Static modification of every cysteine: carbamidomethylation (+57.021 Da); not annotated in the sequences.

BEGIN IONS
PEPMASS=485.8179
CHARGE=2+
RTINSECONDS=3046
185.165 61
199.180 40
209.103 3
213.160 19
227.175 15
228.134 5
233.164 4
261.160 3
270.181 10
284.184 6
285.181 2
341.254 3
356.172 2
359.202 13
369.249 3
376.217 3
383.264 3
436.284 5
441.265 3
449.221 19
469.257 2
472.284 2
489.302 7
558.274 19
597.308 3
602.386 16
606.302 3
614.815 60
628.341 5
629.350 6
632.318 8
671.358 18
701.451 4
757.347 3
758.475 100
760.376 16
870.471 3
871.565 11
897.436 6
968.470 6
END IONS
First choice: VIGVLLQTK - high, 99%
PTMs: none
Bond coverage: 6 of 8
Taxon: Schizosaccharomyces pombe
Residues the ladder does not order: Q7-K9
Explained peaks:
mz,ion
185.17,a2
213.16,b2
270.18,b3
341.25,a4
369.25,b4
376.22,y3
383.26,internal IGVL
436.28,y8^2+
489.30,y4
602.39,y5
701.45,y6
758.48,y7
871.57,y8
Apparently also in the isolation window: LLLFAHQCIPSR (3+), giving b2 227.18, y3 359.20, y4 472.28, y5 632.32, y6 760.38, y7 897.44, y8 968.47

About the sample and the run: Taxonomy: Schizosaccharomyces pombe. Conditions of this sample: strain: h- cwf28-TAP::KanMX4; genotype: Cwf28 C-terminally TAP-tagged; material: tandem affinity purification eluate from cells; treatment: bait: Cwf28-TAP; medium: YE + 5S, 32 °C; extract: tandem affinity purification, tryptic digest. Enzyme: trypsin. Tandem mass spectra were obtained on LTQ Orbitrap Elite by means of HCD fragmentation.